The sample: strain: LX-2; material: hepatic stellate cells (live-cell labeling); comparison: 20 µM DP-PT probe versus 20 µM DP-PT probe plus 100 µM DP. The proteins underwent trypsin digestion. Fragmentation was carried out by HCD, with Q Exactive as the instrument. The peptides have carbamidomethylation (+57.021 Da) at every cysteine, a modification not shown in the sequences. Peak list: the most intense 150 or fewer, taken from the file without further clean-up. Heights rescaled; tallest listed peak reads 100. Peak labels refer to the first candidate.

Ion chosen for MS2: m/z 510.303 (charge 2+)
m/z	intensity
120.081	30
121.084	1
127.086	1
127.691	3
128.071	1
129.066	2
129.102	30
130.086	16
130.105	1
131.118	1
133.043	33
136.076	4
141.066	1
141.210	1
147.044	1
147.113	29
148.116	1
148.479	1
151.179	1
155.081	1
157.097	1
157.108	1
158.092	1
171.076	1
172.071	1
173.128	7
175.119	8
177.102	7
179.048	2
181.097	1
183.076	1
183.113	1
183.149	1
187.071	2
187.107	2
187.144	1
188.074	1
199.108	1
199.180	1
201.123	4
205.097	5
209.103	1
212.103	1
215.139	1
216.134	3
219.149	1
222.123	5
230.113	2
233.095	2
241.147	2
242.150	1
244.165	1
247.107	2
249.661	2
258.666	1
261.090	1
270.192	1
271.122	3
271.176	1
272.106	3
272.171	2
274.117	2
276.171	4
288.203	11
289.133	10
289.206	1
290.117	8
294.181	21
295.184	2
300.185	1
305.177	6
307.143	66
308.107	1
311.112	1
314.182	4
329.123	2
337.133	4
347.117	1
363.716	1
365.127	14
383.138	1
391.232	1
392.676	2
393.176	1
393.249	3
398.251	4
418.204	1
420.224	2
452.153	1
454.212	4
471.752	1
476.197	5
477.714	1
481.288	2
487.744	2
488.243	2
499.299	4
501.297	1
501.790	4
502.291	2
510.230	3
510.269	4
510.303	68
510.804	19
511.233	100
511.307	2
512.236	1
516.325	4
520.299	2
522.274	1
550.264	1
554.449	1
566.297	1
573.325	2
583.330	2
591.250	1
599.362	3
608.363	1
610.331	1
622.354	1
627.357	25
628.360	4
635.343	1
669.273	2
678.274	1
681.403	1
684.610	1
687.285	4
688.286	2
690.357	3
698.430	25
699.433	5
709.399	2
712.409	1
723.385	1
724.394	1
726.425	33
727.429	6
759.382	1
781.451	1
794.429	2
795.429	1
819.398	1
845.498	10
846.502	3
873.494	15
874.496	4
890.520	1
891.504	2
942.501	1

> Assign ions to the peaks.
mz,ion
120.081,imm F
121.084,imm F M+1
129.102,y1-18
130.086,y1-17
130.105,y1-18 M+1
147.113,y1
148.116,y1 M+1
241.147,b4-18^2
270.192,b2
276.171,y2-18
294.181,y2
295.184,y2 M+1
305.177,b5-18^2
314.182,b5^2
363.716,b6^2
393.249,y3
398.251,b3
481.288,b4-18
499.299,b4
501.297,precursor-18^2
501.790,precursor-17^2
502.291,precursor-17^2 M+1
510.303,precursor^2
510.804,precursor^2 M+1
511.307,precursor^2 M+2
599.362,a5
610.331,b5-17
622.354,y5
627.357,b5
628.360,b5 M+1
698.430,a6
699.433,a6 M+1
709.399,b6-17
726.425,b6
727.429,b6 M+1
845.498,a7
846.502,a7 M+1
873.494,b7
874.496,b7 M+1

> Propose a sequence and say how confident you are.
RLQTQVFK 98%

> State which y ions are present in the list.
y1, y2, y3 and y5.

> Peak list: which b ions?
b2, b3, b4, b5, b6 and b7.

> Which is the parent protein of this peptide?
Small ribosomal subunit protein uS4 (RPS9, P46781), residues 109 to 116.

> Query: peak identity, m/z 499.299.
It is b4 at m/z 499.299: the first 4 residues (RLQT), charge 1+.